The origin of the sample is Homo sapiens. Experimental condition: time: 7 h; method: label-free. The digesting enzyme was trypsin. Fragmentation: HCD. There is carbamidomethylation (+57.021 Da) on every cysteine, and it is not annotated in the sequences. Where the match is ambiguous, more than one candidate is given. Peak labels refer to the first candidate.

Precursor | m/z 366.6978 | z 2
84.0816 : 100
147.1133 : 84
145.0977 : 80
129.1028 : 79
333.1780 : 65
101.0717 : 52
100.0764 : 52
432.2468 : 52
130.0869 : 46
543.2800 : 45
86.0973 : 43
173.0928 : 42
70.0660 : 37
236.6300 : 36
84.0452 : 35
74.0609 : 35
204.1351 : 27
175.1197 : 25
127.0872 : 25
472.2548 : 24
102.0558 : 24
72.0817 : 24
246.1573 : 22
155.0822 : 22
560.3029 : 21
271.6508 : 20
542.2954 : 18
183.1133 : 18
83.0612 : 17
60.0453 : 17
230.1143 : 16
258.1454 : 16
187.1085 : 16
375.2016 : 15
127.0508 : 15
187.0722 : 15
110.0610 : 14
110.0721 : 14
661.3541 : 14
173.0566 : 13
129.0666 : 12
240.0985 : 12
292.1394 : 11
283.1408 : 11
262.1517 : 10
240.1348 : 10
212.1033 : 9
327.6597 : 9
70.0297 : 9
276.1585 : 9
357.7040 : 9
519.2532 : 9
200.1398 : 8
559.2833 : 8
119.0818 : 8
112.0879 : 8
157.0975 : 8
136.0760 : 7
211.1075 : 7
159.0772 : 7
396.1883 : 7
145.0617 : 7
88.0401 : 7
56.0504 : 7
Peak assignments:
y1: 147.11
y2: 276.16
y3: 333.18
y4: 432.25
y5: 560.30
y6: 661.35
b2: 173.09
y1-H2O: 129.10
y1-NH3: 130.09
y2-H2O: 258.15
y5-H2O: 542.30
y5-NH3: 543.28
y5-H2O++: 271.65
b2-H2O: 155.08
b3-H2O: 283.14
a2: 145.10
imm V: 72.08
imm T: 74.06
imm E-H2O: 84.05
imm K-NH3: 84.08
imm Q: 101.07
imm E: 102.06
First choice: ATQVGEK
Estimated confidence: high
Theoretical neutral mass: 731.3814 Da | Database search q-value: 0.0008 | Residues whose order the peaks leave open: none